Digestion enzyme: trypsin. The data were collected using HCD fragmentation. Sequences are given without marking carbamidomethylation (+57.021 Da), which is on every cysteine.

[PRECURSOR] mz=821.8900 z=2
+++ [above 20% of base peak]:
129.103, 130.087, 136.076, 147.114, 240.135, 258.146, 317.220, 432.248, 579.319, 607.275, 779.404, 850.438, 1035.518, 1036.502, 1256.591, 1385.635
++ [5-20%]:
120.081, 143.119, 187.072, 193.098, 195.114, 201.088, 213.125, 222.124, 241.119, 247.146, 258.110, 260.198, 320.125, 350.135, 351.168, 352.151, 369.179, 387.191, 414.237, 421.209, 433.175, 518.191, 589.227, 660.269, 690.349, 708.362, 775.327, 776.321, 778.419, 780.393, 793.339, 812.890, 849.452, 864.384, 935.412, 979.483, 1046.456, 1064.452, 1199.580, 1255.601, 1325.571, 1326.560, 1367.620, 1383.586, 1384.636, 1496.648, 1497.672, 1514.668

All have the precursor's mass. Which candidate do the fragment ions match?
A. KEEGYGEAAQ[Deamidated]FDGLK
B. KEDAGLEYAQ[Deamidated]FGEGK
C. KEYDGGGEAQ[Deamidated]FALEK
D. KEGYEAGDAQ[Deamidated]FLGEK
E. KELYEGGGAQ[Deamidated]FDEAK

Answer: A

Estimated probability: 0.99
Interpreted peaks: 120.081 (immonium F), 129.103 (y1-H2O+), 130.087 (y1-NH3+), 136.076 (immonium Y), 147.114 (y1+), 187.072 (int(EG)), 201.088 (int(EA)), 240.135 (b2-H2O+), 241.119 (b2-NH3+), 258.110 (int(GEA)), 258.146 (b2+), 260.198 (y2+), 317.220 (y3+), 320.125 (int(FDG)), 350.135 (int(EGY)), 369.179 (b3-H2O+), 387.191 (b3+), 414.237 (y4-H2O+), 432.248 (y4+), 579.319 (y5+), 607.275 (b5+), 690.349 (y6-H2O+), 708.362 (y6+), 775.327 (b7-H2O+), 776.321 (b7-NH3+), 779.404 (y7+), 793.339 (b7+), 812.890 (prec-H2O++), 850.438 (y8+), 864.384 (b8+), 935.412 (b9+), 979.483 (y9+), 1036.502 (y10+), 1046.456 (b10-H2O+), 1064.452 (b10+), 1199.580 (y11+), 1256.591 (y12+), 1326.560 (b12+), 1367.620 (y13-H2O+), 1383.586 (b13+), 1385.635 (y13+), 1496.648 (b14+), 1497.672 (y14-NH3+), 1514.668 (y14+)